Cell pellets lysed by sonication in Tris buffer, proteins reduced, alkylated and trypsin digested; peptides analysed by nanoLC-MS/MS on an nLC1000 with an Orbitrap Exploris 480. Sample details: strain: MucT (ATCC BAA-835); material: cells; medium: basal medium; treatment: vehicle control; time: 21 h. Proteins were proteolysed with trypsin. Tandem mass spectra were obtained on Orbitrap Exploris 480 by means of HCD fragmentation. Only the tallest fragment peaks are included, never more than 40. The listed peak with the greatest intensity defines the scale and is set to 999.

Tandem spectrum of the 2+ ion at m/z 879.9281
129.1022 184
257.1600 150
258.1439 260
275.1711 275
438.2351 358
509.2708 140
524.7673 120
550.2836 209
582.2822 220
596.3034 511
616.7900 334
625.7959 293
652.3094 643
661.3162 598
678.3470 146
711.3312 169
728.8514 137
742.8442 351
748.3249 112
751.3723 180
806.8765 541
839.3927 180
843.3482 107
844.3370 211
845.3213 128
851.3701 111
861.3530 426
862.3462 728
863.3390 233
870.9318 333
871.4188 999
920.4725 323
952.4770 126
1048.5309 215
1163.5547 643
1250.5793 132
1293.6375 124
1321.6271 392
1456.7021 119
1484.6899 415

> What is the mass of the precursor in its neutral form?
The m/z less the proton mass (1.00728), all multiplied by 2, is 1757.842 Da.

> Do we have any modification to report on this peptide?
No, none to report.

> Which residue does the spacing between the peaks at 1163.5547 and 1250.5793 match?
The gap amounts to 87.0246; the matching residue is serine (S) at residue mass 87.0320.

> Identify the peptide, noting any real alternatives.
* RQQHQEIQDSAYQK [firm, 99%]

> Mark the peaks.
129.1022 (y1-H2O), 257.1600 (y2-H2O), 258.1439 (y2-NH3), 275.1711 (y2), 438.2351 (y3), 509.2708 (y4), 524.7673 (b8++), 550.2836 (b4), 582.2822 (b9++), 596.3034 (y5), 616.7900 (b10-H2O++), 625.7959 (b10++), 652.3094 (b11-H2O++), 661.3162 (b11++), 678.3470 (b5), 711.3312 (y6), 728.8514 (y12-H2O++), 742.8442 (b12++), 806.8765 (b13++), 839.3927 (y7), 870.9318 (p-H2O++), 871.4188 (p-NH3++), 920.4725 (b7), 952.4770 (y8), 1048.5309 (b8), 1163.5547 (b9), 1250.5793 (b10), 1293.6375 (a11), 1321.6271 (b11), 1456.7021 (a12), 1484.6899 (b12)